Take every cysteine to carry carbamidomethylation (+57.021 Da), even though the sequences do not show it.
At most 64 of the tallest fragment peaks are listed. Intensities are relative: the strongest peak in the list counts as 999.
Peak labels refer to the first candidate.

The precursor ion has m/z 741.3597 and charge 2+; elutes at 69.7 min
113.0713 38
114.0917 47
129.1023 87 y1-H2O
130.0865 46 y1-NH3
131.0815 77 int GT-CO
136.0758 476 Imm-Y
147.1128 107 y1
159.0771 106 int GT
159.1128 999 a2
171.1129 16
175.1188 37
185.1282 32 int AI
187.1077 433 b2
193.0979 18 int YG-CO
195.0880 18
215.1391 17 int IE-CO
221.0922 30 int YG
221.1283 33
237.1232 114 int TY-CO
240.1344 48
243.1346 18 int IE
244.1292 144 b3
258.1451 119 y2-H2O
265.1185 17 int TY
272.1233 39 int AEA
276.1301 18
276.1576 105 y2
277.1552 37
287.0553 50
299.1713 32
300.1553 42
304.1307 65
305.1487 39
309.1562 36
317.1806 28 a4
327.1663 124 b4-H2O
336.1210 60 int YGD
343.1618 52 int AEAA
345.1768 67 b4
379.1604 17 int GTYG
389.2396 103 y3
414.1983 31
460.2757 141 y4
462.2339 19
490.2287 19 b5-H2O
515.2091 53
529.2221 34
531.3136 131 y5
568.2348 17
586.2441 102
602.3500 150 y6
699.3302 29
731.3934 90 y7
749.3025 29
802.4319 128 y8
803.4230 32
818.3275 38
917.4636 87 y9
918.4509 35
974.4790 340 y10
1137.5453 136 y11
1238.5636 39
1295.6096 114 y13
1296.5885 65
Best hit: SVGTYGDAEAAAIEK (0.99)
Modified residues: none
Formula: C63H100N16O25
Monoisotopic mass: 1480.7046 Da
Precursor error: +0.2 ppm
Share of listed intensity explained: 82%

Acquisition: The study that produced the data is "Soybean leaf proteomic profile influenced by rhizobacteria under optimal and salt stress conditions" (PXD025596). The material is from Glycine max. Sample details: material: leaf; setting: growth chamber, vermiculite; time: 28 days after planting. The proteins had been digested by trypsin. Acquisition instrument: Q Exactive HF.